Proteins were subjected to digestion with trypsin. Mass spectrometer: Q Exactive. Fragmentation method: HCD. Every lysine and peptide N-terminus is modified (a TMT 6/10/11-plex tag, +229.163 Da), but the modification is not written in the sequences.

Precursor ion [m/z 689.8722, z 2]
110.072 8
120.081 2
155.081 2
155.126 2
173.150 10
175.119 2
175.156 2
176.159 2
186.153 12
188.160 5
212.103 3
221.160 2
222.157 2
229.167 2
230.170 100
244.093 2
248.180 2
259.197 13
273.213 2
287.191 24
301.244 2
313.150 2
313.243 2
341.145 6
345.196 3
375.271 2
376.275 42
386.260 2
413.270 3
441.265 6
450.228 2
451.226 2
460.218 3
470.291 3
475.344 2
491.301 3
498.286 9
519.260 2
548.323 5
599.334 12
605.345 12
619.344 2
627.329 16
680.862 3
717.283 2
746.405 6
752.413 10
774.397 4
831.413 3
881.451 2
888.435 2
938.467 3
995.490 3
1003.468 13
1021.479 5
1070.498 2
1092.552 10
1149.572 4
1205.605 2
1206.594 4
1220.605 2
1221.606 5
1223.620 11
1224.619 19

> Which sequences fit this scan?
GPGGEFGGDK
Assignment confidence: 0.99

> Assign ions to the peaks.
376.275 -> y(1), 491.301 -> y(2), 548.323 -> y(3), 605.345 -> y(4), 752.413 -> y(5), 881.451 -> y(6), 938.467 -> y(7), 995.490 -> y(8), 1092.552 -> y(9), 287.191 -> b(1), 441.265 -> b(3), 498.286 -> b(4), 627.329 -> b(5), 774.397 -> b(6), 831.413 -> b(7), 888.435 -> b(8), 1003.468 -> b(9), 259.197 -> a(1), 413.270 -> a(3), 470.291 -> a(4), 599.334 -> a(5), 746.405 -> a(6), 680.862 -> prec-H2O^2, 155.081 -> internal PG, 212.103 -> internal PGG, 244.093 -> internal GGE, 341.145 -> internal PGGE, 120.081 -> immonium F, 230.170 -> tag ion

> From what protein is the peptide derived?
40S ribosomal protein S10-A (KIW84_025367, A0A9D4YMM7, Pisum sativum), residues 163 to 172; the same sequence is also encoded elsewhere (other genes: 3).

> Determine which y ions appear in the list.
y1, y2, y3, y4, y5, y6, y7, y8 and y9.

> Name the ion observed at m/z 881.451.
m/z 881.451 is assigned as y(6), that is, the last 6 residues (EFGGDK), charge 1+.

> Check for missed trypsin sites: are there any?
No missed cleavages.